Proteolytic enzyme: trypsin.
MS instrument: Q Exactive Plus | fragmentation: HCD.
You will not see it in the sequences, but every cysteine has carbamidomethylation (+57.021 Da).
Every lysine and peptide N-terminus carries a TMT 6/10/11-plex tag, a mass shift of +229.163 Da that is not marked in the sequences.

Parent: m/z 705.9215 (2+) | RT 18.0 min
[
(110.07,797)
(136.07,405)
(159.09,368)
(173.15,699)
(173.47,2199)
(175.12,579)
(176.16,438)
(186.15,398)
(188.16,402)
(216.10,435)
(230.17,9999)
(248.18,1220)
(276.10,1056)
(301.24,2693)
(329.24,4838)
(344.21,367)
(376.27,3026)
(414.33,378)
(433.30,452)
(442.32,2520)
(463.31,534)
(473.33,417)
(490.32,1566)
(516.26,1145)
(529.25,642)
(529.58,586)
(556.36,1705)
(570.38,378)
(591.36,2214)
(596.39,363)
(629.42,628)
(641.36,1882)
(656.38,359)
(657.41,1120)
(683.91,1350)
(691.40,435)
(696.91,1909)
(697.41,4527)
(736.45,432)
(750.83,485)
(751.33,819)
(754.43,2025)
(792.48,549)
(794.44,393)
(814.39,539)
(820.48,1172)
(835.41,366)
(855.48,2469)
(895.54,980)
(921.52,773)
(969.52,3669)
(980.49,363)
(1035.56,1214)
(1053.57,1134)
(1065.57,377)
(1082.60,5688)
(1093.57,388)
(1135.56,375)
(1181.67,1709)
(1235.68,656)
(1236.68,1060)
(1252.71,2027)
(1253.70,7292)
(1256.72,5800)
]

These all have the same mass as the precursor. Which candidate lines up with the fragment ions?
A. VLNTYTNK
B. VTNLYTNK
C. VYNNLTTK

Pick A, VLNTYTNK.

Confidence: 0.99
Peak labels: 230.17: whole tag | 1082.60: y7 | 329.24: b1 | 697.41: parent-NH3^2+ | 969.52: y6 | 376.27: y1 | 301.24: a1 | 442.32: b2 | 855.48: y5 | 591.36: y3 | 754.43: y4 | 696.91: parent-H2O^2+ | 556.36: b3 | 490.32: y2 | 1035.56: b7 | 820.48: b5 | 657.41: b4 | 921.52: b6 | 629.42: a4 | 792.48: a5 | 216.10: NT internal | 136.07: imm. Y | 414.33: a2 | 1065.57: y7-NH3